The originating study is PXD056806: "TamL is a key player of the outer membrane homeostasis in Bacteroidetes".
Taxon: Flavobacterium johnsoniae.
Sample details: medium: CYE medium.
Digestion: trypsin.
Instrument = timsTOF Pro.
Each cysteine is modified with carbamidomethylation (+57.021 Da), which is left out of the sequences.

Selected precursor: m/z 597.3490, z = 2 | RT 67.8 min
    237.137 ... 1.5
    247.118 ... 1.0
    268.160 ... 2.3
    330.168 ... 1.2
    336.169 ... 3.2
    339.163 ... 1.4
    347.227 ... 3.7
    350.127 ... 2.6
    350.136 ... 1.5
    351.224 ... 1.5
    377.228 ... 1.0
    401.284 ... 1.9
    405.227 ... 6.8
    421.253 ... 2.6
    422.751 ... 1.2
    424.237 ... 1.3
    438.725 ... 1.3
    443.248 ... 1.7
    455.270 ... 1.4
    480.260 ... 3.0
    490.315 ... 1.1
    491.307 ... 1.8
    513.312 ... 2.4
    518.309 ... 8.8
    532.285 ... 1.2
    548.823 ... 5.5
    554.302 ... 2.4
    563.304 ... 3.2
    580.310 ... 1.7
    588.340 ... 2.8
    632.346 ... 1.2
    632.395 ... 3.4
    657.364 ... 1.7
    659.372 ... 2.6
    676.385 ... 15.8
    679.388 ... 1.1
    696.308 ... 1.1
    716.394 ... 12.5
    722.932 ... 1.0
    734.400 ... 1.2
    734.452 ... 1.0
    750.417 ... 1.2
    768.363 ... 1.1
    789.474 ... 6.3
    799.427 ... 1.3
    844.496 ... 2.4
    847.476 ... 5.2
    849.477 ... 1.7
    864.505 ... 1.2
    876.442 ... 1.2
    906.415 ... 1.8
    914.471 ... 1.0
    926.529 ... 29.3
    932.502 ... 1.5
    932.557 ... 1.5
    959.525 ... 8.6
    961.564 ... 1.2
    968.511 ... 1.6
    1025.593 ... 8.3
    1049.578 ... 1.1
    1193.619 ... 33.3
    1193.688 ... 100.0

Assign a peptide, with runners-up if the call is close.
PAVHIITDLSK
Certainty: near certain
Other contenders: n/a

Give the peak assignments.
precursor (1193.688), y8 (926.529), y6 (676.385), b5 (518.309), y9 (1025.593), b4 (405.227), y7 (789.474), y10 2+ (548.823), b8 (847.476), y3 (347.227), y5 (563.304), precursor-H2O 2+ (588.340), y6-NH3 (659.372), internal-AVHI (421.253), y9 2+ (513.312), internal-IITD (443.248), b8 2+ (424.237), internal-ITD (330.168), a5 (490.315), a4 (377.228)

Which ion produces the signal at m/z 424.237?
The peak at m/z 424.237 belongs to b8 2+, i.e. the first 8 residues (PAVHIITD), charge 2+.

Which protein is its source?
Copper-binding protein MbnP-like domain-containing protein (SAMN05444388_102587, A0A1M5JL08), residues 209 to 219.

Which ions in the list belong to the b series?
b4, b5 and b8.